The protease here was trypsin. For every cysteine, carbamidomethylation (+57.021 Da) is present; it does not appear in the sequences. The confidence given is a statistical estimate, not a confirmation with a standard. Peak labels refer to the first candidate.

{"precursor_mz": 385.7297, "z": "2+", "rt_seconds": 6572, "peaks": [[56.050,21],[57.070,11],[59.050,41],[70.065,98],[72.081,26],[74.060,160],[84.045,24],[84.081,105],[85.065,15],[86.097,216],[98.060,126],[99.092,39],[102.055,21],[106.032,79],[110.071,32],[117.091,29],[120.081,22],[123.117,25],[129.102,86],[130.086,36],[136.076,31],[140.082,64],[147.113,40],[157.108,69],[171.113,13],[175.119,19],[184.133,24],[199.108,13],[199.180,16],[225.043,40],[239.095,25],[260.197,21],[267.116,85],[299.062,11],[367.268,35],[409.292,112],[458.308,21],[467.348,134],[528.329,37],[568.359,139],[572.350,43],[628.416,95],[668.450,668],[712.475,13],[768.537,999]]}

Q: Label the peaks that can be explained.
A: {"imm L/I": 86.097, "a1": 74.060, "imm P": 70.065, "y1-H2O": 157.108, "y5": 572.350, "imm V": 72.081, "y4": 458.308, "y1": 175.119, "a2": 171.113, "b2": 199.108}

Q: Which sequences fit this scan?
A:
1) TPNALVR [85%]

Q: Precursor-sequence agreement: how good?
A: Expected m/z 385.7296; deviation +0.3 ppm.

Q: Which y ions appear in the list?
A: y1, y4 and y5.

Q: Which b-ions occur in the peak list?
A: b2.

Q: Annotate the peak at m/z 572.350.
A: At m/z 572.350: y5, corresponding to the last 5 residues (NALVR), charge 1+.